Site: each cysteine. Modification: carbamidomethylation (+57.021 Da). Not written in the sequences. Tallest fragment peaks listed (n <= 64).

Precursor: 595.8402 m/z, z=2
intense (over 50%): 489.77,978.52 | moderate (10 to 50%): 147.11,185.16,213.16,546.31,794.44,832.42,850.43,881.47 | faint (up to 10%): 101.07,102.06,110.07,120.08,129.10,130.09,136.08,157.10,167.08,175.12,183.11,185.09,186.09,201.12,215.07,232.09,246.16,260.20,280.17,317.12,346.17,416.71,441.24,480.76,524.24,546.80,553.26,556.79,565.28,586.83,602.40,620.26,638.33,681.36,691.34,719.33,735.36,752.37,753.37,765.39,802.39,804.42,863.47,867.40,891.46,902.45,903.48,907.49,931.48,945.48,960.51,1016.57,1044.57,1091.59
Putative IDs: {"VLPSIGNEVLK with a sodium ion in place of a proton (+21.982 Da) (unlocalised)": 0.90}
Species: Saccharomyces cerevisiae
Ion assignments:
129.10  y1-H2O+
130.09  y1-NH3+
147.11  y1+
157.10  internal-PS-CO
167.08  internal-PS-H2O
183.11  internal-SI-H2O
185.09  internal-PS
185.16  a2+
201.12  internal-SI
213.16  b2+
260.20  y2+
441.24  y8++
480.76  y9-H2O++
489.77  y9++
546.31  y10++
620.26  internal-PSIGNE(+21.98)
681.36  y6+
794.44  y7+
804.42  a8+
832.42  b8+
863.47  y8-H2O+
881.47  y8+
931.48  b9+
960.51  y9-H2O+
978.52  y9+
1016.57  a10+
1044.57  b10+

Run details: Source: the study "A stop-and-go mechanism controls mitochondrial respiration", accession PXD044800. Organism: Saccharomyces cerevisiae. The sample: material: mitochondria. Protein cleavage by trypsin. Measurements were performed with Orbitrap Exploris 480 as the instrument.